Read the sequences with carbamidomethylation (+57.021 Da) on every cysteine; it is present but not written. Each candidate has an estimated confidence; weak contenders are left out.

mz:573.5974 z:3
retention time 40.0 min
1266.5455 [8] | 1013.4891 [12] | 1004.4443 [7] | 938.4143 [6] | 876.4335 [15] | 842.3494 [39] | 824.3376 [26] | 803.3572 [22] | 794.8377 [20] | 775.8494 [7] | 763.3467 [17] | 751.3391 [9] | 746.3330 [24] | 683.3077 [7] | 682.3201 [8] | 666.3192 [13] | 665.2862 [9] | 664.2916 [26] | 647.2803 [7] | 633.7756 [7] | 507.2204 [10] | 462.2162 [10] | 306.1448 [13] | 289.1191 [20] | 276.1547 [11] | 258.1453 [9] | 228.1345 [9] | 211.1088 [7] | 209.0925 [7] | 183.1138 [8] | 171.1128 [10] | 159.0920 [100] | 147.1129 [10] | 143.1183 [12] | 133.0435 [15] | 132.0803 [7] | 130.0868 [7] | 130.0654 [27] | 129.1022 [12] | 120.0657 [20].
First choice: INCGNFHLVSDGEEK [0.99]
Mods: only the fixed ones
Monoisotopic mass: 1717.7730 Da
Error: -1.5 ppm
Bond coverage: 10 of 14
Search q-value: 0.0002
Taxon: Aspergillus oryzae
Precursor neutral mass: 1717.770 Da
Fragment annotation: 664.2916 y6, 746.3330 y13^2+, 803.3572 y14^2+, 794.8377 y14-NH3^2+, 763.3467 y7, 133.0435 immonium C(cam), 876.4335 y8, 666.3192 y12^2+, 1013.4891 y9, 129.1022 y1-H2O, 276.1547 y2, 462.2162 y4, 147.1129 y1, 228.1345 b2, 258.1453 y2-H2O, 211.1088 b2-NH3, 130.0868 y1-NH3, 938.4143 b8-H2O

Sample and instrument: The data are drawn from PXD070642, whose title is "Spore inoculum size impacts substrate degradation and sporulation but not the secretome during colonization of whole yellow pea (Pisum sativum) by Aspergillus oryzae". Species in the dataset: Lathyrus oleraceus and Aspergillus oryzae RIB40. Sample conditions: material: aqueous extract of colonized pea; time: 7 days; medium: whole yellow pea (solid-state fermentation). Digestion protease: trypsin. Source instrument: Orbitrap Exploris 480.